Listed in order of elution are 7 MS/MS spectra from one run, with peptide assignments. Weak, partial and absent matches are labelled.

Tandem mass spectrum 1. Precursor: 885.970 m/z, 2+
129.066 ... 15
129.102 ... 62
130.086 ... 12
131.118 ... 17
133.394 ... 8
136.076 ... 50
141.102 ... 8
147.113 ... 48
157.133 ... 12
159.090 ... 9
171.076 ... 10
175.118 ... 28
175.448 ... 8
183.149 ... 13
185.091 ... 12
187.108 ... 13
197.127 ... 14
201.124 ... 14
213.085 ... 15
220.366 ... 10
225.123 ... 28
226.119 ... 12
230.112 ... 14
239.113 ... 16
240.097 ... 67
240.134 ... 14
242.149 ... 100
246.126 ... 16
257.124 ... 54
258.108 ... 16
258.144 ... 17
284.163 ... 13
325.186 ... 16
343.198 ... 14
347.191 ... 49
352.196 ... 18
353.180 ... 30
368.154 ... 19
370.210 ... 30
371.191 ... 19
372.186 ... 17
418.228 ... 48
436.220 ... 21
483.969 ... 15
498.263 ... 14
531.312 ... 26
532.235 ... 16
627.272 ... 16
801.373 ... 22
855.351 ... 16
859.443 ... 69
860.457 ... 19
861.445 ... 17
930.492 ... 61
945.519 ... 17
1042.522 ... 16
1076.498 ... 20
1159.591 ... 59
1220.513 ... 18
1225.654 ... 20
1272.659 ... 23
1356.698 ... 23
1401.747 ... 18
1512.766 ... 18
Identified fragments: y1 +K at 147.113; y3 +AE at 347.191; y4 +A at 418.228; y5 +L at 531.312; y8 +AQE at 859.443; y9 +A at 930.492; y11 +TQ at 1159.591; y12 +L at 1272.659; b2 +LQ at 242.149; b3 +Q at 370.210; b4 +Q at 498.263; y1-H2O at 129.102; y1-NH3 at 130.086; y2-H2O at 258.144; b2-NH3 at 225.123; b3-H2O at 352.196; b3-NH3 at 353.180; internal-TQ at 230.112; internal-QE-H2O at 240.097; internal-QQ at 257.124; internal-QE at 258.108; internal-QLT-H2O at 325.186; internal-QLT at 343.198; internal-QEL at 371.191; internal-TQAA at 372.186
Interpretation: LQQQLTQAAQELAAEK at M+1 [90%]
Calculated monoisotopic mass: 1768.9319 Da
Explained intensity: 59%
Measured neutral mass: 1769.925 Da (M+1 peak)

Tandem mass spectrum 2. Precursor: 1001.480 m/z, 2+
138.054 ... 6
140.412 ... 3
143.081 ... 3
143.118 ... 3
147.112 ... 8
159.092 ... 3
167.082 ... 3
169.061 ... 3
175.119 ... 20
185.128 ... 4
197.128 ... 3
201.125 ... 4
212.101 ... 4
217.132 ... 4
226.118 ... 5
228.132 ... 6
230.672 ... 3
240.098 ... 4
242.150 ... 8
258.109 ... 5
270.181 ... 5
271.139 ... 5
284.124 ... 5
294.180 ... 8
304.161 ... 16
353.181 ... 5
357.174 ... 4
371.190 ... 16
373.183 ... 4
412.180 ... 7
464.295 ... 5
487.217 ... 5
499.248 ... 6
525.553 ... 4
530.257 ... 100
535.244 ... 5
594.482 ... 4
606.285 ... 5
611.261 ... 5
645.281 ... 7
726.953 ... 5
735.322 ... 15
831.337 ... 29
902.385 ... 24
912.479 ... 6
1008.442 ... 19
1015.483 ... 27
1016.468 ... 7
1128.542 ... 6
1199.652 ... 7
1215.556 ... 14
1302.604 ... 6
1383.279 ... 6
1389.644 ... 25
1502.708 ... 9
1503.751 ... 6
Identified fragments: y1 +R at 175.119; y2 +E at 304.161; y4 +PE at 530.257; y5 +D at 645.281; y7 +GE at 831.337; y8 +A at 902.385; y9 +L at 1015.483; y10 +I at 1128.542; y12 +SS at 1302.604; y13 +S at 1389.644; y14 +L at 1502.708; b2 +AA at 143.081; b3 +V at 242.150; b4 +Q(+0.98) at 371.190; b4-H2O at 353.181; internal-LA at 185.128; internal-LS at 201.125; internal-AGE-H2O at 240.098; internal-AGE at 258.109
Interpretation: AAVQ(+0.98)ELSSSILAGEDPEER [85%]; AAVQELSSSILAGEDPEER at M+1 [15%]
Deamidation and a 13C precursor both add about 1 Da.
Calculated monoisotopic mass: 2000.9538 Da
Explained intensity: 60%
Measured neutral mass: 2000.945 Da

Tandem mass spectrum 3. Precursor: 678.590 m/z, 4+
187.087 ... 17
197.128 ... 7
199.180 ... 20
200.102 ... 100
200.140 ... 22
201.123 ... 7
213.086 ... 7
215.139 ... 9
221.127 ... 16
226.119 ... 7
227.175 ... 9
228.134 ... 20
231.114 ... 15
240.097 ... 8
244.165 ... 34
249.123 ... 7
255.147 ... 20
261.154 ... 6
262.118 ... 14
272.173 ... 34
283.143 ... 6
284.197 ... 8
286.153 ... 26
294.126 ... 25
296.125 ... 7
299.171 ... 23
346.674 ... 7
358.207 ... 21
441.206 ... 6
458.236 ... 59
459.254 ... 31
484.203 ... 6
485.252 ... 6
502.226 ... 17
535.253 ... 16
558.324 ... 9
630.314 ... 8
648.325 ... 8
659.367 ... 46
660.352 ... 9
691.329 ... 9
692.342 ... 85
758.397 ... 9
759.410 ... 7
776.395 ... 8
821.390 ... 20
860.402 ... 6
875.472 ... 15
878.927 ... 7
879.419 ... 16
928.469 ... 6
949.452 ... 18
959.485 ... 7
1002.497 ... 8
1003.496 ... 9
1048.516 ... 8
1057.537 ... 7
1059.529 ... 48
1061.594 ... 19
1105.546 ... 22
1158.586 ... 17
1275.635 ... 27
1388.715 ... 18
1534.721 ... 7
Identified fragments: y4 at 458.236; y6 +PH at 692.342; y6++ at 346.674; y7 +E at 821.390; y8 +Q at 949.452; y9 +V at 1048.516; y10 +G at 1105.546; y12 +GL at 1275.635; y13 +L at 1388.715; y16++ +C(+57.02)AH at 878.927; y17++ +V at 928.469; b2 +AQ at 200.102; b3 +V at 299.171; b4 +W at 485.252; y2-H2O at 286.153; y4-NH3 at 441.206; internal-GLG at 228.134; internal-LGL at 284.197
Interpretation: AQVWLEQVC(+57.02)AHLGLGVQEPHPGER at M+1 [50%]; AQVWLEQ(+0.98)VC(+57.02)AHLGLGVQEPHPGER [40%]
Deamidation and a 13C precursor both add about 1 Da.
Measured neutral mass: 2710.331 Da (M+1 peak)

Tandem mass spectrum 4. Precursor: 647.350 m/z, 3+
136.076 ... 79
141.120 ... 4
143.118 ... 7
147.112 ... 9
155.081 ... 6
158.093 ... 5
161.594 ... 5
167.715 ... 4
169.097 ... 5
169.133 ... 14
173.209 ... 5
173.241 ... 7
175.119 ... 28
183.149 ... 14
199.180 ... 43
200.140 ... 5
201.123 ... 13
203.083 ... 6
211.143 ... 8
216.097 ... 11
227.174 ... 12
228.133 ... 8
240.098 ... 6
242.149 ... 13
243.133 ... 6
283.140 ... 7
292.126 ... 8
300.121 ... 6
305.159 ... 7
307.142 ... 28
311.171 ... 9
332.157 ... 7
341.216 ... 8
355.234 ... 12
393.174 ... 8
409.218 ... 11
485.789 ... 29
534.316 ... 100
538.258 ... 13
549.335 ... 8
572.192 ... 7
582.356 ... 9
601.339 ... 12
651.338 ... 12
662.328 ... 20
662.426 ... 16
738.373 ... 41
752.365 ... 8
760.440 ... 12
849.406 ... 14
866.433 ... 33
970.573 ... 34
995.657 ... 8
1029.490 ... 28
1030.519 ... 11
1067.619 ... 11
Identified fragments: y1 +R at 175.119; y3 +FS at 409.218; y4 +E at 538.258; y5 +I at 651.338; y6 +S at 738.373; y7 +Q at 866.433; y8 +Y at 1029.490; b2 +LL at 227.174; b3 +Q at 355.234; b5 +QV at 582.356; y1-NH3 at 158.093; y7-NH3 at 849.406; a2 at 199.180; imm(Y) at 136.076
Interpretation: LLQQVSQIYQSIEFSR at M+1 [90%]
Calculated monoisotopic mass: 1938.0211 Da
Explained intensity: 40%
Measured neutral mass: 1939.028 Da (M+1 peak)

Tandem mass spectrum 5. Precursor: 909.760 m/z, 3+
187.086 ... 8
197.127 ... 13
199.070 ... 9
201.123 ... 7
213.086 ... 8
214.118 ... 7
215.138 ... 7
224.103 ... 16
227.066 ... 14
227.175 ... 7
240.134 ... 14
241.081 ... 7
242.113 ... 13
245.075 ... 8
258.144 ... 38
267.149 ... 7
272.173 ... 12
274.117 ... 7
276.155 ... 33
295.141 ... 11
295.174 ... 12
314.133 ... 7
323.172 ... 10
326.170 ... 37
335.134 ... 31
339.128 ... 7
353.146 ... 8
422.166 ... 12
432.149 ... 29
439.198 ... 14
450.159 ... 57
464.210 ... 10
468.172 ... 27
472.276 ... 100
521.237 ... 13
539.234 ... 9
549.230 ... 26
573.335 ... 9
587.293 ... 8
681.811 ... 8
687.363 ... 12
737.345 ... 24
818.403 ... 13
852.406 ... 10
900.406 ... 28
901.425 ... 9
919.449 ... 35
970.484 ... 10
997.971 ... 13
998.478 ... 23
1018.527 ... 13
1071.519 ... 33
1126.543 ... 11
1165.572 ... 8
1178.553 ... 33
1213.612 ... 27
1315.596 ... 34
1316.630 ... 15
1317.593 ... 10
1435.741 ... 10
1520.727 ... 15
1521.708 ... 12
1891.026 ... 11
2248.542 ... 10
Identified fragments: y2 +EK at 276.155; y4 +PV at 472.276; y5 +T at 573.335; y6 +N at 687.363; y7 +M at 818.403; y8 +T at 919.449; y9 +V at 1018.527; y10 +C(+57.02) at 1178.553; y11 +H at 1315.596; y14++ +FLQ at 852.406; y17++ +GSF at 997.971; y18++ +F at 1071.519; b2 +ED at 245.075; y2-H2O at 258.144; y8-H2O at 901.425; b2-H2O at 227.066; b5-H2O at 468.172; internal-GPS-H2O at 224.103; internal-GPS at 242.113; internal-PVE at 326.170; internal-FGSF at 439.198; internal-LQHC(+57.02) at 539.234; y17++ 13C at 998.478
Interpretation: EDGPSVFGSFFLQHC(+57.02)VTMNTPVEK at M+1 [90%]
Calculated monoisotopic mass: 2725.2516 Da
Explained intensity: 50%
Measured neutral mass: 2726.258 Da (M+1 peak)

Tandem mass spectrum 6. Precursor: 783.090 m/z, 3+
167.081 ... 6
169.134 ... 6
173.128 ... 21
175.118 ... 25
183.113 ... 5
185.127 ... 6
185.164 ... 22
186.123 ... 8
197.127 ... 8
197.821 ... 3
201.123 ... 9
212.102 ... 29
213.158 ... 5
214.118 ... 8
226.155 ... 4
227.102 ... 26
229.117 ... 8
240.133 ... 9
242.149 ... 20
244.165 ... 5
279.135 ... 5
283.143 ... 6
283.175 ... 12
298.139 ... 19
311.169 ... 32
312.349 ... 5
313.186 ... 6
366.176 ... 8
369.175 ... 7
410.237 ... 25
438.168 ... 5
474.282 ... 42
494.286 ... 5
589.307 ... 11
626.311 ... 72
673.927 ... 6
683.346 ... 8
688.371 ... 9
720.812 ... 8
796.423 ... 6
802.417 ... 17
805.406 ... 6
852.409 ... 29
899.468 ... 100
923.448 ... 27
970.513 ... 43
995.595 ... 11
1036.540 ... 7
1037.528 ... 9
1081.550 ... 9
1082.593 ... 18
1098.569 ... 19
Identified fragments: y1 +R at 175.118; y3 +WL at 474.282; y4 +D at 589.307; y5 +V at 688.371; y6 +N at 802.417; y7 +P at 899.468; y8 +A at 970.513; y9 +Q at 1098.569; b2 +IV at 213.158; y9-NH3 at 1081.550; a2 at 185.164; internal-PGG at 212.102; internal-GGV at 214.118; internal-PEA at 298.139; internal-PNV at 311.169; internal-ALQ at 313.186; internal-LQAP at 410.237
Interpretation: IVPGGVVTDPEALQAPNVDWLR at M+1 [90%]
Calculated monoisotopic mass: 2345.2379 Da
Explained intensity: 51%
Measured neutral mass: 2346.248 Da (M+1 peak)

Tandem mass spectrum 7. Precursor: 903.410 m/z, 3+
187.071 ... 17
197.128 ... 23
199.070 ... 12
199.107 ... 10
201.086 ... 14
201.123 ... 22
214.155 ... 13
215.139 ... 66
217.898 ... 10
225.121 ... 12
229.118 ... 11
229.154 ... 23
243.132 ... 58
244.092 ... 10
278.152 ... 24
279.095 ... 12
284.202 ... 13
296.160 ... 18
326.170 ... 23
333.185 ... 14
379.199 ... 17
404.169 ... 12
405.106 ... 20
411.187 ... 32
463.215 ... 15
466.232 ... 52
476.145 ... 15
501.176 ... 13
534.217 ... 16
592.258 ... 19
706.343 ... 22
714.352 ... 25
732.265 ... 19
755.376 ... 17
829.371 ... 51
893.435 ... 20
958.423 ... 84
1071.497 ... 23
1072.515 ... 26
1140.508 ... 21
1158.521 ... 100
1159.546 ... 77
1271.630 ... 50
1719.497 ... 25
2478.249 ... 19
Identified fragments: y2 +MK at 278.152; y3 +T at 379.199; y4 +S at 466.232; y6 +TF at 714.352; y7 +D at 829.371; y8 +E at 958.423; y9 +L at 1071.497; y10 +S at 1158.521; y11 +L at 1271.630; b2 +EL at 243.132; b5 +ADY at 592.258; y10-H2O at 1140.508; b2-H2O at 225.121; b3-H2O at 296.160; b4-H2O at 411.187; a2 at 215.139; internal-AD at 187.071; internal-LS at 201.123; internal-DY at 279.095; internal-C(+57.02)ED at 405.106; internal-LADY at 463.215; internal-C(+57.02)EDA at 476.145
Interpretation: ELADYLC(+57.02)EDAQQLSLEDTFSTMK at M+1 [90%]
Calculated monoisotopic mass: 2706.2041 Da
Explained intensity: 63%
Measured neutral mass: 2707.208 Da (M+1 peak)

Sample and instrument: Sample from Homo sapiens. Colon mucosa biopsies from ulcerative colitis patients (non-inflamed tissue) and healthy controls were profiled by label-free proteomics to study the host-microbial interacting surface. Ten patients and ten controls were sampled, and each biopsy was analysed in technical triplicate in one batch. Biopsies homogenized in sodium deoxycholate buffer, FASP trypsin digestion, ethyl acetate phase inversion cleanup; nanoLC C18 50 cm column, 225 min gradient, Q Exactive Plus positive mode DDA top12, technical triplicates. Sample conditions: material: colon mucosa biopsy (sigmoid); clinical group: healthy control; method: nanoLC C18, Q Exactive Plus, positive DDA, label-free. Proteolysis: trypsin. Fragmentation used: HCD.